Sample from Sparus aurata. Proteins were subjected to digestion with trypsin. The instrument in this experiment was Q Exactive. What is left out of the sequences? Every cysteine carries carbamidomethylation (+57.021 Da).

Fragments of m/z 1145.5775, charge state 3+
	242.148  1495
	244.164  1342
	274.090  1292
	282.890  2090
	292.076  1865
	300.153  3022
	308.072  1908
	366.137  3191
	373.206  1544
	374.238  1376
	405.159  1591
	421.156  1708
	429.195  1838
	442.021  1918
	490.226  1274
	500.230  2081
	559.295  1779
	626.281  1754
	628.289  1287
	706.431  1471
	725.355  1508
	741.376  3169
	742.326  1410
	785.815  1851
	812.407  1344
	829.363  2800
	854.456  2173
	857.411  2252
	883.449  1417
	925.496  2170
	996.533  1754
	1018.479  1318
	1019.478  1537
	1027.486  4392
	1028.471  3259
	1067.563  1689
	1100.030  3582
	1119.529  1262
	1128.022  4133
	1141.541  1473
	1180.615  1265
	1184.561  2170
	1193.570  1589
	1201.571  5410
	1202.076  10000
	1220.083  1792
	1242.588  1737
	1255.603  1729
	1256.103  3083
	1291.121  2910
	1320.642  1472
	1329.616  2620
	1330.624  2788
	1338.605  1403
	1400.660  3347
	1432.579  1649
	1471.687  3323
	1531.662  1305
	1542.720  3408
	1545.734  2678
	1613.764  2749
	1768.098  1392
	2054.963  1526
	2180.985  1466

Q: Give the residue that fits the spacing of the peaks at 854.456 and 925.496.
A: The residue mass of alanine (A) is 71.037, which matches the gap of 71.040.

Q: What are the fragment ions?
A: y6 (742.326); y7 +S (829.363); y10 +LAQ (1141.541); y11 +T (1242.588); y12 +S (1329.616); y13 +A (1400.660); y14 +A (1471.687); y15 +A (1542.720); y16 +A (1613.764); y20^2 (1027.486); y23^2 +GGS (1128.022); y24^2 +L (1184.561); y25^2 +A (1220.083); y26^2 +A (1255.603); y27^2 +A (1291.121); b3 +IAD (300.153); b7 (741.376); b8 +L (854.456); b9 +A (925.496); b10 +A (996.533); b11 +A (1067.563); y20-18^2 (1018.479); y22-17 (2180.985); QL internal (242.148); ASTL internal (373.206); ADLE internal (429.195); y26^2 M+1 (1256.103); y12 M+1 (1330.624)

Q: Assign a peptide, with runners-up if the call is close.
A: IADLEAQLAAALGGSPNTQAAAASTLAQSHEEAEK
Posterior probability: 0.99